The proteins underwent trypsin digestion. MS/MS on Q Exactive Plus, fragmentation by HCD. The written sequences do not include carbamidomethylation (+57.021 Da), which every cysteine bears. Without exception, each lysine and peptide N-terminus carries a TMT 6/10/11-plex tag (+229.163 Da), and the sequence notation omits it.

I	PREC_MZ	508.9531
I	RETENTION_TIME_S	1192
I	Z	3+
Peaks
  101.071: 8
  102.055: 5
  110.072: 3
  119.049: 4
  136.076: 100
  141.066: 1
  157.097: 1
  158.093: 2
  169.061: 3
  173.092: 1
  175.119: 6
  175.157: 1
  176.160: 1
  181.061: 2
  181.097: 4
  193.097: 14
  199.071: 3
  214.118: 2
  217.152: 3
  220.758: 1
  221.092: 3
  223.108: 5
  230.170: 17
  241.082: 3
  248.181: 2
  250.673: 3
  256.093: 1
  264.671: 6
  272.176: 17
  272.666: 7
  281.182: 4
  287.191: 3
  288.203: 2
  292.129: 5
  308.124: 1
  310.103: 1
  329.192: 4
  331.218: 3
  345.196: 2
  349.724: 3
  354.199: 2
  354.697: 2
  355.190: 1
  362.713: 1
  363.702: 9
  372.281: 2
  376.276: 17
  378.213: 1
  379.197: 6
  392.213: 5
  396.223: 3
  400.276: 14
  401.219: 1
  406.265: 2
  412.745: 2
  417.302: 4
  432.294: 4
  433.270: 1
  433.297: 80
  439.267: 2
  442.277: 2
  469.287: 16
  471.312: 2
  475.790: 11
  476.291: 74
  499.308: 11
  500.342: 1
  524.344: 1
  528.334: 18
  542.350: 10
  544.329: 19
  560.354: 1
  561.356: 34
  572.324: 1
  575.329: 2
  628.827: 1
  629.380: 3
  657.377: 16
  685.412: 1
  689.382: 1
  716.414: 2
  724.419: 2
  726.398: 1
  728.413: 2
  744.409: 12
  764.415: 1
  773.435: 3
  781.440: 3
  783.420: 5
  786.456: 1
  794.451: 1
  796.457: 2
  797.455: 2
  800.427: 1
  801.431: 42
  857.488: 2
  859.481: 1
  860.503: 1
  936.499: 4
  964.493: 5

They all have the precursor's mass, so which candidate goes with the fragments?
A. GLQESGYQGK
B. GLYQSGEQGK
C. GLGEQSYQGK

It is A, GLQESGYQGK.

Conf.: 99%
Peaks accounted for:
- y1, 376.276
- y2, 433.297
- y2++, 217.152
- y3, 561.356
- y3++, 281.182
- y4, 724.419
- y4++, 362.713
- y5, 781.440
- b1, 287.191
- b2, 400.276
- b3, 528.334
- b4, 657.377
- b5, 744.409
- b6, 801.431
- b7, 964.493
- y3-NH3, 544.329
- y3-NH3++, 272.666
- y4-NH3++, 354.199
- y5-NH3, 764.415
- b5-H2O, 726.398
- b6-H2O, 783.420
- a2, 372.281
- a3, 500.342
- a4, 629.380
- a5, 716.414
- a6, 773.435
- a7, 936.499
- GY-CO internal, 193.097
- GY internal, 221.092
- YQ internal, 292.129
- SGY internal, 308.124
- Q immonium, 101.071
- E immonium, 102.055
- Y immonium, 136.076
- tag ion, 230.170